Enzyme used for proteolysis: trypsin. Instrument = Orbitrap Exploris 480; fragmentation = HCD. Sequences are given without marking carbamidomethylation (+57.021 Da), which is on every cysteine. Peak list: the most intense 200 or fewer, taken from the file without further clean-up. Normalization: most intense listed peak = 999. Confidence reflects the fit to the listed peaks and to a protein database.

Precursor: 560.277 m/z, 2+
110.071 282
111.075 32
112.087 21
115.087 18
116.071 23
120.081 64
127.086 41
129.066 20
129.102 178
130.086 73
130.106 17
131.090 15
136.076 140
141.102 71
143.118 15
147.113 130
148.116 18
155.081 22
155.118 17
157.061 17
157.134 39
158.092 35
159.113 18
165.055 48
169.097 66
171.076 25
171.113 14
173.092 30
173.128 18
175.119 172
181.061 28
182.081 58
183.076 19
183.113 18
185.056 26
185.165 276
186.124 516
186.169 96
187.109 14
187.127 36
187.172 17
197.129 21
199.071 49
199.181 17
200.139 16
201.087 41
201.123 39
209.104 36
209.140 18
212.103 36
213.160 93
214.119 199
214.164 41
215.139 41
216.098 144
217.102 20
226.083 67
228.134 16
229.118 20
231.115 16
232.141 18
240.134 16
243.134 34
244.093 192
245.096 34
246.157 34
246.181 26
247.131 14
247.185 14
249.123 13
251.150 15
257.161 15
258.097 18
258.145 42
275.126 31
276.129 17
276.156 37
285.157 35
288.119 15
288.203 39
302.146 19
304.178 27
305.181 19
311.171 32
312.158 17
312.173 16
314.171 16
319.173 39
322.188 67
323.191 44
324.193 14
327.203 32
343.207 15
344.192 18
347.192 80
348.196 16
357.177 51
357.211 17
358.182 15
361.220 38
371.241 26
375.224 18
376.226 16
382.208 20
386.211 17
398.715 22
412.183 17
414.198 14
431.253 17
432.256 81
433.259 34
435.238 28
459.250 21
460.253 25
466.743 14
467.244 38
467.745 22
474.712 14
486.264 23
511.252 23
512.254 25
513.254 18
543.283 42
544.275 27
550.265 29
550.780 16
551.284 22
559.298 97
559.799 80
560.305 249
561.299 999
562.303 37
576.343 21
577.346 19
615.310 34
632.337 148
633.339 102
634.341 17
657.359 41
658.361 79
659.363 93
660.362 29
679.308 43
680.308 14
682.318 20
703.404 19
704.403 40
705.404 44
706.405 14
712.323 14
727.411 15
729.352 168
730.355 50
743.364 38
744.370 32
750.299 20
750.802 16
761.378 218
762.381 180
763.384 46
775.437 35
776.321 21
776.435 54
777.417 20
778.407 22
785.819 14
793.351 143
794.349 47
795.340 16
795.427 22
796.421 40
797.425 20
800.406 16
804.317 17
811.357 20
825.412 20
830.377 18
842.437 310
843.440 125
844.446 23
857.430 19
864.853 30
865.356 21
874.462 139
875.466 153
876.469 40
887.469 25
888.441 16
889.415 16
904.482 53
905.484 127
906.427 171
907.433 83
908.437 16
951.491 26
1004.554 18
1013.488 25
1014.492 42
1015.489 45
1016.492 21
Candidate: NVLNEDM(+15.99)IR (confidence 99%)
Modifications: oxidation on M7
Formula: C45H78N14O17S
Bonds covered: 7 of 8
Measured neutral mass: 1118.539 Da
Order not shown by the fragments: N1-V2
Peak labels: Imm-R-NH3 (112.087), y1-NH3 (158.092), y1 (175.119), a2 (186.124), a2 M+1 (187.127), b2 (214.119), y2 (288.203), b3 (327.203), internal-LNE (357.177), internal-LNE M+1 (358.182), y3-CH4SO (371.241), y3 (435.238), y4-CH4SO (486.264), y4 (550.265), y5-CH4SO (615.310), y5 (679.308), y5 M+1 (680.308), y6-CH4SO (729.352), y6-CH4SO M+1 (730.355), y6-NH3 (776.321), y6 (793.351), y6 M+1 (794.349), y7-CH4SO (842.437), y7-CH4SO M+1 (843.440), y7-CH4SO M+2 (844.446), y7-NH3 (889.415), y7 (906.427), y7 M+1 (907.433), y7 M+2 (908.437)